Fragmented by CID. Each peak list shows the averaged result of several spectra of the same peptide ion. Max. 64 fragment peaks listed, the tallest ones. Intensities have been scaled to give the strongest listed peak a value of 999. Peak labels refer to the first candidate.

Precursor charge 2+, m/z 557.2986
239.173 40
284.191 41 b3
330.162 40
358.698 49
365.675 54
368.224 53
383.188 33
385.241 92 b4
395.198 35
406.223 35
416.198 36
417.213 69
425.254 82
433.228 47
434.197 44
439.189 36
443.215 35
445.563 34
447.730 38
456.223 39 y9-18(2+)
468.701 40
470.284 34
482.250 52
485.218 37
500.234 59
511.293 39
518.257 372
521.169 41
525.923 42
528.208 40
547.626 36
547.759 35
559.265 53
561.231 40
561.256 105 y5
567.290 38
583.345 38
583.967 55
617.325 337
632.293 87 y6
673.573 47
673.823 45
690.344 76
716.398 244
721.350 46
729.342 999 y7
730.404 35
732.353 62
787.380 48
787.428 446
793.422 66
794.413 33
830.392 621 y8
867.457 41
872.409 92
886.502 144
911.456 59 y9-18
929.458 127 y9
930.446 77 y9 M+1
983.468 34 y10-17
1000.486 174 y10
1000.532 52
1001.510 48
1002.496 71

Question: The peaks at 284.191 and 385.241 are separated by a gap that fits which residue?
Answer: The step is 101.050; threonine (T) has residue mass 101.048 and matches it.

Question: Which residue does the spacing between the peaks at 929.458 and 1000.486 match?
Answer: Peak-to-peak difference 71.028; matches alanine (A), residue mass 71.037.

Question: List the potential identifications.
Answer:
1) LAVTPAEGEAR (confidence 0.99)